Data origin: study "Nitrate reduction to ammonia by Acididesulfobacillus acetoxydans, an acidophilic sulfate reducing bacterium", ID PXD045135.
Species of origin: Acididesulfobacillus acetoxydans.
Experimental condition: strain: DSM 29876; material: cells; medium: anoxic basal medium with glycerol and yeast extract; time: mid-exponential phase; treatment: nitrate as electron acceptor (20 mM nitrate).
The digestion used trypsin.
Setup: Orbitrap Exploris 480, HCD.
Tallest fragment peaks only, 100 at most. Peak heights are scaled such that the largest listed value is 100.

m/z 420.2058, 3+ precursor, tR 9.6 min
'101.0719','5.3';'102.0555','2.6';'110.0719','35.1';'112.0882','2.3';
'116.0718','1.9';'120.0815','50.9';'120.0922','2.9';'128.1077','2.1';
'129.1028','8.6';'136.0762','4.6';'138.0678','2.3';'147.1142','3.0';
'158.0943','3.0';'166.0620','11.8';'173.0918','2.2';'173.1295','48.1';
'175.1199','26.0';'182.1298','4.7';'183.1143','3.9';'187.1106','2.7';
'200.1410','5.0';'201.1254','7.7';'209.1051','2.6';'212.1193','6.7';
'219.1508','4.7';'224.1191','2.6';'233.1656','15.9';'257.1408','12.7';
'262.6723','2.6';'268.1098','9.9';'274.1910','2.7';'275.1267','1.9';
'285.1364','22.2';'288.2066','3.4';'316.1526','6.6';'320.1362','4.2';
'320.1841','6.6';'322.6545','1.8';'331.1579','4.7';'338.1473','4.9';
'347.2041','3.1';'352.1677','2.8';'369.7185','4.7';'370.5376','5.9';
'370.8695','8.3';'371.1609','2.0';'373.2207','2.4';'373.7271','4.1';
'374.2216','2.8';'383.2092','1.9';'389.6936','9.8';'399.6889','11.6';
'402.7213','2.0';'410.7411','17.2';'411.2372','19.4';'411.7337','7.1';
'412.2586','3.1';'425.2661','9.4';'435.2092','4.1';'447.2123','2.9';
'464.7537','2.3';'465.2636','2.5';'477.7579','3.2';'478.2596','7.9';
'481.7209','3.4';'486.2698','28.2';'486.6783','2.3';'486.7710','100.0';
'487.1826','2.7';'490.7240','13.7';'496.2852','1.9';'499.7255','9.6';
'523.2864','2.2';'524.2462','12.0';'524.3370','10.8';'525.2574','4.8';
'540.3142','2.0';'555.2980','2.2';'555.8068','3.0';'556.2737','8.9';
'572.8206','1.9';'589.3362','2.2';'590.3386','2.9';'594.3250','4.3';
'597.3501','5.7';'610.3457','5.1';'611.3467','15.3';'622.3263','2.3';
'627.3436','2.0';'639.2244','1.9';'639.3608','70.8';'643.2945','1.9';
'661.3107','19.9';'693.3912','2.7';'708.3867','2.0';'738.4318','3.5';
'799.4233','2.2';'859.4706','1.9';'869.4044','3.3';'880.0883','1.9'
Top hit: FIEAHHSFDR
Reliability: firm
Modified residues: none; Calculated mass: 1257.5891 Da; Precursor mass error: +5.2 ppm; Explained intensity: 27%; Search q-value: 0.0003; Species: Acididesulfobacillus acetoxydans; Stretches of unproven order: S7-D9
What each peak is:
y1: 175.12
y4: 524.25
y5: 661.31
y5++: 331.16
y6++: 399.69
y7: 869.40
y7++: 435.21
y8++: 499.73
y9++: 556.27
y1-NH3: 158.09
y5-H2O: 643.29
y8-H2O++: 490.72
a2: 233.17
internal EAH-H2O: 320.14
internal EAH: 338.15
imm(E): 102.06
imm(H): 110.07
imm(R-NH3): 112.09
imm(F): 120.08
Probably co-isolated: TVDVHIR (2+), giving b2 201.13, y2 288.21, b3 316.15, y3 425.27, y4 524.34, y5 639.36, y6 738.43